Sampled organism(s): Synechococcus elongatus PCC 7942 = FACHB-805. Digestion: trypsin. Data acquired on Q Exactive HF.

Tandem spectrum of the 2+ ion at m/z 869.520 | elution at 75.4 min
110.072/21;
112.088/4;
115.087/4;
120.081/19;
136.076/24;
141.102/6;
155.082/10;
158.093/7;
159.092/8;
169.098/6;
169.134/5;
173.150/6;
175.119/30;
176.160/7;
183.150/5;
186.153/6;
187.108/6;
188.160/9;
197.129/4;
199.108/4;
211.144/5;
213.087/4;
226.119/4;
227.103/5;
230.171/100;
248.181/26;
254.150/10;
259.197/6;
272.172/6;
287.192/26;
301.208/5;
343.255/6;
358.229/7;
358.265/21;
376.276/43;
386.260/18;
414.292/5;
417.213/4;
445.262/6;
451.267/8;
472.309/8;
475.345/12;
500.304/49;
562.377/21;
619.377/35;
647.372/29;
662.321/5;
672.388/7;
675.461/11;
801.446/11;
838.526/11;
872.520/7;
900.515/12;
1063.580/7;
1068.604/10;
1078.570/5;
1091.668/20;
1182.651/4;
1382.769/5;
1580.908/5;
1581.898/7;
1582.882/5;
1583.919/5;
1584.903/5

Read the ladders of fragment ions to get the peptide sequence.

Taking the precursor at m/z 869.520 with its charge of 2+, we get a neutral mass of 1737.025 Da.

y ions: C-terminus first, starting mass water plus a proton (19.018):
y1 376.276: +357.258 = K(+229.16)
y2 475.345: +99.069 = V
y3 562.377: +87.032 = S
y4 675.461: +113.084 = L/I
y5 838.526: +163.065 = Y
y 1091.668: +253.142 = tentatively P + R, order unknown
From the end of the y ladder to the whole peptide (MH+): 646.36 = a gap, left open

b ladder (N-terminus first), start = proton (1.007):
b1 287.192: +286.185 = G with the terminal +229.16
b2 386.260: +99.068 = V
b3 500.304: +114.044 = N
b4 647.372: +147.068 = F
b6 801.446: +154.074 = tentatively G + P, order unknown
b7 900.515: +99.069 = V
b8 1063.580: +163.065 = Y

These steps get as far as (+229.16)-GVNF[154.074 Da]VYLSVK(+229.16), leaving the gaps open. Leu and Ile weigh the same, so both are written L.

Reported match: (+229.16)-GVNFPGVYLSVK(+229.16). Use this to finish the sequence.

154.074 = PG (calculated 154.074)
Calculated mass 1737.023 Da; observed 1737.025 Da.

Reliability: 0.99
Fragment matches:
m/z 376.276: y1
m/z 475.345: y2
m/z 562.377: y3
m/z 675.461: y4
m/z 838.526: y5
m/z 1091.668: y8
m/z 287.192: b1
m/z 386.260: b2
m/z 500.304: b3
m/z 647.372: b4
m/z 801.446: b6
m/z 900.515: b7
m/z 1063.580: b8
m/z 259.197: a1
m/z 358.265: a2
m/z 472.309: a3
m/z 619.377: a4
m/z 872.520: a7
m/z 155.082: int(PG)
m/z 169.098: int(SV-H2O)
m/z 187.108: int(SV)
m/z 254.150: int(PGV)
m/z 417.213: int(PGVY)
m/z 120.081: immonium F
m/z 136.076: immonium Y
m/z 230.171: cleaved tag